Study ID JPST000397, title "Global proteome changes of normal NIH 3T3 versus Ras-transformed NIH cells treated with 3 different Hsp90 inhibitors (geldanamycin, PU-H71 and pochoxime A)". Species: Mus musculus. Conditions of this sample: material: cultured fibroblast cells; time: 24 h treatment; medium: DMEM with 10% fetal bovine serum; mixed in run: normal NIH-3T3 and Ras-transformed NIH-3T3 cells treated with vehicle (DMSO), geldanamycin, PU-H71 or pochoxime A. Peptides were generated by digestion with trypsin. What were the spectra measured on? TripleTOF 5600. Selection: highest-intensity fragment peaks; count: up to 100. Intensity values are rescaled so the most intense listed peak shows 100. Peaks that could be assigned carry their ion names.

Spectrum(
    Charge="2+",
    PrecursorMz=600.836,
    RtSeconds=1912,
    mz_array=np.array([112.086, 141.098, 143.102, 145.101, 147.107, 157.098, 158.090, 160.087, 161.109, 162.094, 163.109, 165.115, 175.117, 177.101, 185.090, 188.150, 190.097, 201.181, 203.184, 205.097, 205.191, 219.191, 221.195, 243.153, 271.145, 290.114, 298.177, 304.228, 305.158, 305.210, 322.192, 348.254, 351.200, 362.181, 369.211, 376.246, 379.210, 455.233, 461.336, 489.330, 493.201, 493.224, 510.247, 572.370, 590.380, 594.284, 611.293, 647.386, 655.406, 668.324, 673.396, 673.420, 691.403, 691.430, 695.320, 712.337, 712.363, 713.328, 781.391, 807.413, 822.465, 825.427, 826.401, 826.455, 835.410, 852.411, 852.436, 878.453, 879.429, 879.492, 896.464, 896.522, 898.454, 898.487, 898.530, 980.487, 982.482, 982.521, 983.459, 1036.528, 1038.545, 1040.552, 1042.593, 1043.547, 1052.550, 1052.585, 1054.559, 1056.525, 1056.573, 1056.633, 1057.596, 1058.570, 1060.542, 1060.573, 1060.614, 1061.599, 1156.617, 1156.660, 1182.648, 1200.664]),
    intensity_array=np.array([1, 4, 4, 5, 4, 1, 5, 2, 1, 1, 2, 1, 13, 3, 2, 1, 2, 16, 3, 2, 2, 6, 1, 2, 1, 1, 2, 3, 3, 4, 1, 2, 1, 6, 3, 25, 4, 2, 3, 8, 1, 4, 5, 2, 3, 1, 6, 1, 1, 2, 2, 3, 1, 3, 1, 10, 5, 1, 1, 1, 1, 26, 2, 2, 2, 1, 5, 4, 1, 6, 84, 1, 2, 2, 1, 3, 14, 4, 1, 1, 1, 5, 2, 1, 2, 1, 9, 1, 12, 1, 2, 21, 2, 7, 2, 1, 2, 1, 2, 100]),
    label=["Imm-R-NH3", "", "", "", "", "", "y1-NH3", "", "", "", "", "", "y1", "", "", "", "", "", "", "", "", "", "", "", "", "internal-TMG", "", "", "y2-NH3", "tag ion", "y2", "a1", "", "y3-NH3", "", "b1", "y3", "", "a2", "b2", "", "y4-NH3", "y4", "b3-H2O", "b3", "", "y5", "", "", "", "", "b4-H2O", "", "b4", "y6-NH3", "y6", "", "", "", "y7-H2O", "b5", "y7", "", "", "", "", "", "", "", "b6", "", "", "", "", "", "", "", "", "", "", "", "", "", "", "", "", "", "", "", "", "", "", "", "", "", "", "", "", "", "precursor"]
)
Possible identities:
1) [+304.2054]-ALTTMGFR (0.99)
Cleavages seen: 7 of 7
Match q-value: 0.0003
From protein: Sorcin (Sri, Q6P069)
Location: 128-135
Measured neutral mass: 1199.657 Da